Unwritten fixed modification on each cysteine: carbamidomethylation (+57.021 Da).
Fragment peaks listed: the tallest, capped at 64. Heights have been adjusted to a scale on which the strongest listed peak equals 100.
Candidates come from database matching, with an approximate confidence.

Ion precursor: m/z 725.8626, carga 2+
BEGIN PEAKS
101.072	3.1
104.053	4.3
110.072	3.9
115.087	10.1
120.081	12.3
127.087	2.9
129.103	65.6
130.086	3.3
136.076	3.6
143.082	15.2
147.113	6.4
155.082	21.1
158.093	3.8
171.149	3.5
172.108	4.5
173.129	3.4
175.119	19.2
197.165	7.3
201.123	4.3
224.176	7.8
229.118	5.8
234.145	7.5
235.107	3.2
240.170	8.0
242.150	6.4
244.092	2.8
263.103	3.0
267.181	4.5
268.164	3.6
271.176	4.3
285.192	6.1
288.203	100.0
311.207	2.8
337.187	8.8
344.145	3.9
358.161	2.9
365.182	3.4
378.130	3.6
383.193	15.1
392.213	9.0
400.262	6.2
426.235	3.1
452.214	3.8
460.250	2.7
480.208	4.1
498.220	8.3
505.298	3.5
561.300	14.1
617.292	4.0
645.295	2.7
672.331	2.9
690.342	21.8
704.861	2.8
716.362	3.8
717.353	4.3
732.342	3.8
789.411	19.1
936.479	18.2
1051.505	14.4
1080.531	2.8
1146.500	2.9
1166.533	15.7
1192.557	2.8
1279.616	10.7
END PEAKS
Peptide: (carb)-KLDDFVETGDIR, 99%
Mods: carbamylation on the N-terminus
Formula: C62H99N17O23
Theoretical neutral mass: 1449.7100 Da
Bonds covered: 10 of 11
Source protein: Lysosome membrane protein 2 (SCARB2, Q14108)
Position in protein: 391-402
Taxon: Homo sapiens
Peaks accounted for:
ion	m/z
y1	175.119
y2	288.203
y4	460.250
y5	561.300
y6	690.342
y7	789.411
y8	936.479
y9	1051.505
y10	1166.533
y11	1279.616
b1	172.108
b2	285.192
y1-NH3	158.093
y2-NH3	271.176
y6-H2O	672.331
b2-H2O	267.181
b2-NH3	268.164
b3-NH3	383.193
b4-NH3	498.220
b10-NH3	1146.500
precursor-NH3^2+	717.353
internal-LD-CO	201.123
internal-LD	229.118
internal-DF-CO	235.107
internal-DF	263.103
internal-LDD	344.145
internal-DDF	378.130
F immonium	120.081

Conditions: The biological material was derived from Homo sapiens. Enzyme: trypsin. The fragmentation method was HCD.